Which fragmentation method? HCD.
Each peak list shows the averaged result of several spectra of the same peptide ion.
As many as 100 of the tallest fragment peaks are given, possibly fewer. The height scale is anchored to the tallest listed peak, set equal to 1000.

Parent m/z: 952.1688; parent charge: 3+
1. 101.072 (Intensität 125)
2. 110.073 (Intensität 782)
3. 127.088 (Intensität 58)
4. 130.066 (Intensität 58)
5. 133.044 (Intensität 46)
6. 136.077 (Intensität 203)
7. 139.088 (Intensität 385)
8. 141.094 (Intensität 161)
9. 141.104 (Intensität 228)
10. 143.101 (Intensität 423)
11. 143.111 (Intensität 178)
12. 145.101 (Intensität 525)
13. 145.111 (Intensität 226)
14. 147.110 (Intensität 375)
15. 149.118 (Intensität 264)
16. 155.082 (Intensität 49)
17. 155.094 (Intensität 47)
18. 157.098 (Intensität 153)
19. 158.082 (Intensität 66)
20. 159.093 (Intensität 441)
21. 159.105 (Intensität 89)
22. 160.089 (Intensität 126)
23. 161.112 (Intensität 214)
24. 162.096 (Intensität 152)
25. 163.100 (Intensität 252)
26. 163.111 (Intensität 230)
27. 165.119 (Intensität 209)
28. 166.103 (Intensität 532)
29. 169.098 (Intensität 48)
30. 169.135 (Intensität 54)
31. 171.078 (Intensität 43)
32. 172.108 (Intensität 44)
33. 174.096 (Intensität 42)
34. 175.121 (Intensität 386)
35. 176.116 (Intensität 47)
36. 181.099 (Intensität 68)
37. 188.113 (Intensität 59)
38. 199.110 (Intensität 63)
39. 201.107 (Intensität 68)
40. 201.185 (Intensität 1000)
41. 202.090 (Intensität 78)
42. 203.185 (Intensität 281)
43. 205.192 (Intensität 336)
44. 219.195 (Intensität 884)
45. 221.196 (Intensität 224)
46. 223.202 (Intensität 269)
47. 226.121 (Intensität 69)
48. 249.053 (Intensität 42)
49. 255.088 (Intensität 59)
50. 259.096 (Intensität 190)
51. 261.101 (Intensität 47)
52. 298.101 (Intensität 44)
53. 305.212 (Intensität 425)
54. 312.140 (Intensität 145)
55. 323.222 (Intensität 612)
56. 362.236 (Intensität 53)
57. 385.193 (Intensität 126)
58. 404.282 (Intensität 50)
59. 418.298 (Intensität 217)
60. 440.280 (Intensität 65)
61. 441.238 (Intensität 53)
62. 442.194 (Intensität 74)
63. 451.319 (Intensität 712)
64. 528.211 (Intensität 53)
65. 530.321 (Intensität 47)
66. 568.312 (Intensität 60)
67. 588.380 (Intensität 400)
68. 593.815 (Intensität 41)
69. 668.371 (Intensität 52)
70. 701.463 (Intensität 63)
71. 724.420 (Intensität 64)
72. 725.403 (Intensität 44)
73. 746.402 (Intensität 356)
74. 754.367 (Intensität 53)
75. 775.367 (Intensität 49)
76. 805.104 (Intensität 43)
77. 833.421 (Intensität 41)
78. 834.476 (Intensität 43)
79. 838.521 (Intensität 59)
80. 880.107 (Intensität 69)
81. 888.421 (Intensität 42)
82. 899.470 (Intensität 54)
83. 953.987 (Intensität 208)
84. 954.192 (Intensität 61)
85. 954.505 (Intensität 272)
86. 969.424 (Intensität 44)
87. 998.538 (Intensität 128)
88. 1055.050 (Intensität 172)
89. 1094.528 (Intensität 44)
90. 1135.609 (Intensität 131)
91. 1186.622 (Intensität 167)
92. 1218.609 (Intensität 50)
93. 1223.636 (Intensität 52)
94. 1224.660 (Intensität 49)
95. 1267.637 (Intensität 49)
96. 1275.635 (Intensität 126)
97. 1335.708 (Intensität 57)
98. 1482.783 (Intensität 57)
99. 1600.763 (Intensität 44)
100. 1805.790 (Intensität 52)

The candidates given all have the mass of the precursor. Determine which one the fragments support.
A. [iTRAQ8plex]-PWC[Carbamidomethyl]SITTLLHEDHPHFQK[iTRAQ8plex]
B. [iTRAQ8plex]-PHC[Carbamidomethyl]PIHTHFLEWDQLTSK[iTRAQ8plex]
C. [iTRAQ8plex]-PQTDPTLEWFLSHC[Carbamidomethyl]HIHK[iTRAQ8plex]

Option C.

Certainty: 99%
Interpreted peaks: 101.072 imm. Q | 110.073 imm. H | 133.044 imm. C(cam) | 159.093 imm. W | 305.212 whole tag | 441.238 internal PTLE | 442.194 internal QTDP | 451.319 y(1) | 530.321 b(2) | 568.312 y(6)++ | 588.380 y(2) | 668.371 y(8)++ | 701.463 y(3) | 746.402 b(4) | 838.521 y(4) | 899.470 y(11)++ | 998.538 y(5) | 1055.050 y(14)++ | 1135.609 y(6) | 1186.622 b(8) | 1218.609 y(17)-NH3++ | 1335.708 y(8) | 1482.783 y(9)